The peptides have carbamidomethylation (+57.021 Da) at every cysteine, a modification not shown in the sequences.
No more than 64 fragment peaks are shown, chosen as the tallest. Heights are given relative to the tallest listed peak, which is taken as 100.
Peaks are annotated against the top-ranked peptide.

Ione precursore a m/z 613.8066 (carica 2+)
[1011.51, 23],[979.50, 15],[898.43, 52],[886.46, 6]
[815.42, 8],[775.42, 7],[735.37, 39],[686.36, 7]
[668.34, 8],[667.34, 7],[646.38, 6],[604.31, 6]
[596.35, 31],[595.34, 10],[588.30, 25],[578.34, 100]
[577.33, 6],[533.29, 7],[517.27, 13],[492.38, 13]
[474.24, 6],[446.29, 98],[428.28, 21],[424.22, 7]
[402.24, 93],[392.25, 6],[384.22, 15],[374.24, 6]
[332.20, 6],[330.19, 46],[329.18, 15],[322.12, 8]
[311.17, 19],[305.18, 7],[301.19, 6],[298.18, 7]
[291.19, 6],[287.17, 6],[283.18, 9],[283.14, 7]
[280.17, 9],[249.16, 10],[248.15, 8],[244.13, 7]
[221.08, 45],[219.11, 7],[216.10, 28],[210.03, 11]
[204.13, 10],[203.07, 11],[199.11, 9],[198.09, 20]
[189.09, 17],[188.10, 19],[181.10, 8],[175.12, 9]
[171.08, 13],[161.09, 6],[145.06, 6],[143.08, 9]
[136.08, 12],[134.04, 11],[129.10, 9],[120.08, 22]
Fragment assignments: 120.08 imm. F | 129.10 y1-H2O | 136.08 imm. Y | 188.10 a2 | 198.09 b2-H2O | 204.13 y2 | 216.10 b2 | 287.17 y3-H2O | 301.19 a3 | 305.18 y3 | 311.17 b3-H2O | 329.18 b3 | 384.22 y4-H2O | 402.24 y4 | 517.27 y5 | 588.30 y6 | 735.37 y7 | 898.43 y8 | 1011.51 y9
Leading candidate: NTLYFADPTGK [confident, 99%]
Molecular formula: C56H83N13O18
Intensity explained: 39%
Bonds covered: 8 of 10
Protein match: Lipoprotein LpqB (lpqB, P9WK37)
Position in protein: 171-181
Neutral mass: 1225.599 Da
Residues the ladder does not order: N1-T2, G10-K11

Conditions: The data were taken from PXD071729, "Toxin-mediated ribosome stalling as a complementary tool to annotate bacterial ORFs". The biological material was derived from Mycobacterium tuberculosis H37Rv. Proteins were proteolysed with trypsin. The instrument was Orbitrap Eclipse.